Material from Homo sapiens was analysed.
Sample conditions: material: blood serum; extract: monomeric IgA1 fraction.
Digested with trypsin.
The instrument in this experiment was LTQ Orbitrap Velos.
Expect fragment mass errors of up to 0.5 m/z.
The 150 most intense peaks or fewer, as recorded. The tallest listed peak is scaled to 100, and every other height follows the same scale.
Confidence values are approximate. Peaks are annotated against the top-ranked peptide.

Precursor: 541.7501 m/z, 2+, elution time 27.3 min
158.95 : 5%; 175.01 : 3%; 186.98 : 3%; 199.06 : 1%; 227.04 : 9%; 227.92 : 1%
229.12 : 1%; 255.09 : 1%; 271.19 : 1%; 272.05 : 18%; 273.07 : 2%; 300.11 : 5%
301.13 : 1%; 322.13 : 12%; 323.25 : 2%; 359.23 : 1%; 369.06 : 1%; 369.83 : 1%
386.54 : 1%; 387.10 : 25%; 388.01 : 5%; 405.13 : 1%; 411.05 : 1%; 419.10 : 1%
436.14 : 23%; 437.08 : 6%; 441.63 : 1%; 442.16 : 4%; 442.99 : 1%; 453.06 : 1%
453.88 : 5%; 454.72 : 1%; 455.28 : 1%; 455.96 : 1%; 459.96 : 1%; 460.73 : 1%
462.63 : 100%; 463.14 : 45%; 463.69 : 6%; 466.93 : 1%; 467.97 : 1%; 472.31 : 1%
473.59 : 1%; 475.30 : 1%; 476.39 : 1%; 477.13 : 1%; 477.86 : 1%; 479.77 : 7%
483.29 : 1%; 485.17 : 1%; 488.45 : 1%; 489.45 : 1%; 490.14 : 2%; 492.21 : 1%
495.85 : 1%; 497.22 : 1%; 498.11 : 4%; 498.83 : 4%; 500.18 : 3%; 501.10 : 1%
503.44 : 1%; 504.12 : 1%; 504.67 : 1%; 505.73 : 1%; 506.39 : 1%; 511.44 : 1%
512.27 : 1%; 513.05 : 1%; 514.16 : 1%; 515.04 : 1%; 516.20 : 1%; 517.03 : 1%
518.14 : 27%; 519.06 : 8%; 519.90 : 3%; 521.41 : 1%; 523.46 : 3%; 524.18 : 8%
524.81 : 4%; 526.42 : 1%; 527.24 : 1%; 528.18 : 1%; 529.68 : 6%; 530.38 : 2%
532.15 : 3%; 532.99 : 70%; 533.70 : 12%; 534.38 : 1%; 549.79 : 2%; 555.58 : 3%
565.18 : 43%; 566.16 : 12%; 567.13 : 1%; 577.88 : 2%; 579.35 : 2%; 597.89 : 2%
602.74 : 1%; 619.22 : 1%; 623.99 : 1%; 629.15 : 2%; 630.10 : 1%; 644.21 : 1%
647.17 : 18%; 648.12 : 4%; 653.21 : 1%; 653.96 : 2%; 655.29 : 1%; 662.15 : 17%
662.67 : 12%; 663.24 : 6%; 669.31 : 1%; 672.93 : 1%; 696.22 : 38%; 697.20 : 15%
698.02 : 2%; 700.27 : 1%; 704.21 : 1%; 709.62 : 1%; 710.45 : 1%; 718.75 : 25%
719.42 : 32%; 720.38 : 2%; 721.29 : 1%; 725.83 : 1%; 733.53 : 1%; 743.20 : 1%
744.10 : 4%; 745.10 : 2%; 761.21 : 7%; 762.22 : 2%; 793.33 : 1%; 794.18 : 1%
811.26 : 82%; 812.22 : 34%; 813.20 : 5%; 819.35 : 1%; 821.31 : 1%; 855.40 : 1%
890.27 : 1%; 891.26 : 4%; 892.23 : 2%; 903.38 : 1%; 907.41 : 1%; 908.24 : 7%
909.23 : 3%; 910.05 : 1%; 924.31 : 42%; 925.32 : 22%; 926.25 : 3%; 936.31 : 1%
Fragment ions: b2 at 158.95, y1 at 175.01, b3 at 272.05, y2 at 322.13, b4 at 387.10, b4 isotope at 388.01, y3 at 436.14, y3 isotope at 437.08, y7²⁺ at 462.63, y8²⁺ at 498.11, b5-H2O at 500.18, b5-H2O isotope at 501.10, b5 at 518.14, b5 isotope at 519.06, parent-H2O²⁺ at 532.99, parent-NH3²⁺ at 533.70, y4 at 565.18, y4 isotope at 566.16, b6-H2O at 629.15, b6-H2O isotope at 630.10, b6 at 647.17, b6 isotope at 648.12, y5 at 696.22, y5 isotope at 697.20, b7 at 761.21, b7 isotope at 762.22, y6 at 811.26, y6 isotope at 812.22, b8-NH3 at 891.26, b8-NH3 isotope at 892.23, b8 at 908.24, b8 isotope at 909.23, y7 at 924.31, y7 isotope at 925.32
Candidate: SALDMENFR [99%]
Molecular formula: C45H71N13O16S
Matched intensity: 68%
From protein: Inter-alpha-trypsin inhibitor heavy chain H2 (ITIH2, P19823)
Location: 158-166
Protein's organism: Homo sapiens
Termini: one end was not made by the enzyme
Residues whose order the peaks leave open: none